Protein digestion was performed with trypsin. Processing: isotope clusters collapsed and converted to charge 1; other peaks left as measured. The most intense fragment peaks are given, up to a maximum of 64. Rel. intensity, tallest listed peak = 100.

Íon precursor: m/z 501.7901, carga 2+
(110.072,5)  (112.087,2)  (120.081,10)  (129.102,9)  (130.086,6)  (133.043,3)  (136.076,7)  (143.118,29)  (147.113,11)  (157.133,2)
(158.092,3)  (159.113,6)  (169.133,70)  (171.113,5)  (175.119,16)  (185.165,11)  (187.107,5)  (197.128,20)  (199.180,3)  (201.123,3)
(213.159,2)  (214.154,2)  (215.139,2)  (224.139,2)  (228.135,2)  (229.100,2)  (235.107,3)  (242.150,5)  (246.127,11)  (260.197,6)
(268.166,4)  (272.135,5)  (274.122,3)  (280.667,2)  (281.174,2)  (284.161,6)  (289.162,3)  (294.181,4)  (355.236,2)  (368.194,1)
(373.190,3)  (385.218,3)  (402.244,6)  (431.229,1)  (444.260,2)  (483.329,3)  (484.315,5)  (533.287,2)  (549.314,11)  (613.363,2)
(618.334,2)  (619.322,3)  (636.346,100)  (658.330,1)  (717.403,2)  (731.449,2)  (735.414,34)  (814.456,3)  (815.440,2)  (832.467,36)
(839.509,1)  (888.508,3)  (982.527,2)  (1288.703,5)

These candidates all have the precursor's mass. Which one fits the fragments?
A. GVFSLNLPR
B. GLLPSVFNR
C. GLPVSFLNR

C
Matches among the b and y ions: 2 for A, 4 for B and 9 for C.

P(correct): 0.99
Matched peaks:
112.087  immonium R-NH3
120.081  immonium F
143.118  a2+
158.092  y1-NH3+
159.113  int VS-CO
169.133  int PV-CO
171.113  b2+
175.119  y1+
187.107  int VS
197.128  int PV
228.135  int LN
235.107  int SF
268.166  b3+
272.135  y2-NH3+
284.161  int PVS
289.162  y2+
385.218  y3-NH3+
402.244  y3+
431.229  int PVSF
549.314  y4+
618.334  y5-H2O+
619.322  y5-NH3+
636.346  y5+
717.403  y6-H2O+
735.414  y6+
814.456  y7-H2O+
815.440  y7-NH3+
832.467  y7+